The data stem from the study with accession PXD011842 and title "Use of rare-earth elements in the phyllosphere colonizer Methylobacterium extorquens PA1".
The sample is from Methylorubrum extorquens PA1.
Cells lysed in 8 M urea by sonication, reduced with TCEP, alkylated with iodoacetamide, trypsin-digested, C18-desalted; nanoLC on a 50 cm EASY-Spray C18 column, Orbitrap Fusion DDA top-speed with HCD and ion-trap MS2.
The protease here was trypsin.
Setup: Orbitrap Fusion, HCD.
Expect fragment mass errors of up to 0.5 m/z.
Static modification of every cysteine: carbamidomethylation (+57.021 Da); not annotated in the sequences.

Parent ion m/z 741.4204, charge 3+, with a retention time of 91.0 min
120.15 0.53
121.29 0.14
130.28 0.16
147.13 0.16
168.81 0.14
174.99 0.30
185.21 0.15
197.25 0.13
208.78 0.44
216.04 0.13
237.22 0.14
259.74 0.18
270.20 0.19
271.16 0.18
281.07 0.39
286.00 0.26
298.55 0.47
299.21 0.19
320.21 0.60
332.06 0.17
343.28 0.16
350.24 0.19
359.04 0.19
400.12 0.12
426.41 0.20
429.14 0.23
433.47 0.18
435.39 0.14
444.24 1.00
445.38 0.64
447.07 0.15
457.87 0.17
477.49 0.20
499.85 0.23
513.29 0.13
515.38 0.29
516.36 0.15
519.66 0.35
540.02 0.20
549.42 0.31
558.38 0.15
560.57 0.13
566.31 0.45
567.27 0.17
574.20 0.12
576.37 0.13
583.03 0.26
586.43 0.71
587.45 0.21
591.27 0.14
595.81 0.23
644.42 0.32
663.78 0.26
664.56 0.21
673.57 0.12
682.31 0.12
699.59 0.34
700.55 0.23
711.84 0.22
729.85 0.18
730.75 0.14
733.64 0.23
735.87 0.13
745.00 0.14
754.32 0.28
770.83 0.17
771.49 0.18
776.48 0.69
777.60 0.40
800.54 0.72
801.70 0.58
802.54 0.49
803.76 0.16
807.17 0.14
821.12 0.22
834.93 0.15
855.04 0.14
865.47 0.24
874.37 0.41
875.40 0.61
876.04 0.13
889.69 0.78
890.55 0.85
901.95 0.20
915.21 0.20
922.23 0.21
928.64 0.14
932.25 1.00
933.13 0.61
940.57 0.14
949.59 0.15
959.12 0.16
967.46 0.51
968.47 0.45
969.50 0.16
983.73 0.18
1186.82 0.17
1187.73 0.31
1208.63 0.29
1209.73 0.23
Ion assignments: y4+ (444.24); b8+ or b17++ (889.69); y8+ (800.54); y6+ (586.43); b7+ (776.48); Imm-F (120.15); b5+ (566.31); b7+ M+1 (777.60); y7+ (699.59); b11+ (1208.63); y5+ (515.38); b11+ M+1 (1209.73); b13++ (711.84); y6+ M+1 (587.45); b3+ (350.24); y12+ (1186.82); b5+ M+1 (567.27); y1+ (147.13); b2+ (237.22)
Top candidate: HVITDPLLFGDLTTIAAPTVK [99%]
Elemental formula: C103H168N24O30
Monoisotopic mass: 2221.2358 Da
Precursor error: +1.6 ppm
Cleavages seen: 12 of 20
Observed mass: 2221.239 Da
Residues whose order the peaks leave open: H1-V2, T4-D5, P6-L7, L8-F9, G10-D11, L12-T13, P18-V20